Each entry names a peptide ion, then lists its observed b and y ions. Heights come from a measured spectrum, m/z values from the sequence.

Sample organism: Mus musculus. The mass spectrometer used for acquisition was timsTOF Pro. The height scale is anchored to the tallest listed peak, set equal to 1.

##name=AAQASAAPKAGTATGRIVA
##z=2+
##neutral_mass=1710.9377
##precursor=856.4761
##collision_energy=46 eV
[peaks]
342.177/1.00 [b4]
429.209/0.40 [b5]
500.246/0.40 [b6]
515.330/0.30 [y5]
571.283/0.50 [b7]
616.378/0.61 [y6]
687.415/0.31 [y7]
788.462/0.19 [y8]
845.484/0.54 [y9]
867.468/0.68 [b10]
916.521/0.69 [y10]
1025.537/0.40 [b12]
1044.616/0.26 [y11]
1096.575/0.07 [b13]

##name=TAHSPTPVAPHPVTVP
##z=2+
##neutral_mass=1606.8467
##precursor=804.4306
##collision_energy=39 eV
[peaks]
310.151/0.68 [b3]
397.183/1.00 [b4]
494.236/0.69 [b5]
512.308/0.96 [y5]
595.283/0.46 [b6]
746.420/0.51 [y7]
791.405/0.43 [b8]
817.457/0.59 [y8]
862.442/0.10 [b9]
959.495/0.27 [b10]
1013.578/0.51 [y10]
1096.553/0.10 [b11]

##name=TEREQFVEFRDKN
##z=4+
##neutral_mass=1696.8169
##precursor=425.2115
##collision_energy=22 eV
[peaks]
376.183/0.35 [y3]
387.199/0.24 [b3]
396.188/0.40 [b6++]
404.701/0.39 [y6++]
445.722/0.76 [b7++]
454.235/1.00 [y7++]
516.241/0.75 [b4]
527.769/0.47 [y8++]
532.284/0.28 [y4]
591.799/0.34 [y9++]
644.300/0.35 [b5]
679.352/0.25 [y5]
719.341/0.52 [b11++]
734.371/0.07 [y11++]
783.389/0.22 [b12++]
791.368/0.49 [b6]
808.395/0.50 [y6]
890.437/0.27 [b7]
907.463/0.36 [y7]

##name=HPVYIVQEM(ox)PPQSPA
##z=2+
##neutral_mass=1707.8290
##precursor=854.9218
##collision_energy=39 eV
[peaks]
497.251/0.60 [b4]
499.251/1.00 [y5]
596.304/0.96 [y6]
610.335/0.38 [b5]
709.403/0.69 [b6]
743.339/0.84 [y7]
837.462/0.75 [b7]
872.382/0.34 [y8]
1000.440/0.54 [y9]

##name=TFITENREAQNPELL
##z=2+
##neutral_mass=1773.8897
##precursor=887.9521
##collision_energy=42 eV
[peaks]
362.207/0.54 [b3]
463.255/0.49 [b4]
471.281/1.00 [y4]
585.324/0.56 [y5]
706.341/0.10 [b6]
713.383/0.10 [y6]
1062.521/0.59 [b9]
1069.564/0.45 [y9]

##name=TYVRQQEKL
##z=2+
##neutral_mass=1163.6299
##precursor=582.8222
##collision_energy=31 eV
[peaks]
364.187/0.47 [b3]
389.239/1.00 [y3]
520.288/0.35 [b4]
645.357/0.37 [y5]
648.346/0.54 [b5]
776.405/0.44 [b6]
801.458/0.36 [y6]
900.526/0.93 [y7]
905.448/0.58 [b7]
1033.542/0.33 [b8]
1063.589/0.31 [y8]

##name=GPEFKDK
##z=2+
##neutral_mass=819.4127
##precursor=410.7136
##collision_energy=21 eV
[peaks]
390.235/0.46 [y3]
431.193/0.41 [b4]
537.303/0.42 [y4]
559.287/0.25 [b5]
666.346/1.00 [y5]
674.314/0.56 [b6]
763.398/0.24 [y6]

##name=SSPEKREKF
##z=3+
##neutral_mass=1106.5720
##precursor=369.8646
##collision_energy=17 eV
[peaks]
354.214/0.17 [y5++]
401.167/0.09 [b4]
467.261/1.00 [y7++]
471.754/0.23 [b8++]
510.777/0.12 [y8++]
579.325/0.06 [y4]
707.420/0.11 [y5]
836.462/0.14 [y6]

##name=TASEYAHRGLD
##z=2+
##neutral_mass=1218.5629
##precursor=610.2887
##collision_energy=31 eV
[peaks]
389.167/0.46 [b4]
460.251/0.60 [y4]
597.310/0.29 [y5]
623.267/0.06 [b6]
668.347/1.00 [y6]
760.326/0.31 [b7]
831.411/0.37 [y7]
916.427/0.52 [b8]
960.453/0.37 [y8]
1047.485/0.13 [y9]

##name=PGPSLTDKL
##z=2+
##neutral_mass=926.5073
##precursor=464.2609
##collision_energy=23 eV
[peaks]
452.250/0.50 [b5]
476.271/0.50 [y4]
553.298/0.29 [b6]
589.356/0.46 [y5]
668.325/1.00 [b7]
676.388/0.77 [y6]
773.440/0.44 [y7]
796.420/0.34 [b8]
830.462/0.59 [y8]

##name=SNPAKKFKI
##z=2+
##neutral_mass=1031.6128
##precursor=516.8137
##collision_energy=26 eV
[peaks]
299.135/0.10 [b3]
370.172/0.11 [b4]
407.265/0.28 [y3]
498.267/0.17 [b5]
535.360/0.28 [y4]
626.362/0.19 [b6]
663.455/0.38 [y5]
734.492/0.47 [y6]
773.430/0.18 [b7]
831.545/1.00 [y7]
901.525/0.02 [b8]

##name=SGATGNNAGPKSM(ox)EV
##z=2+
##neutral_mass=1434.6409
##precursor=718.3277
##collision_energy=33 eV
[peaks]
481.196/0.71 [y4]
488.210/0.89 [b6]
602.253/0.53 [b7]
673.290/0.67 [b8]
706.344/0.48 [y6]
730.311/0.56 [b9]
763.365/0.62 [y7]
834.403/1.00 [y8]
955.459/0.49 [b11]
1062.488/0.50 [y10]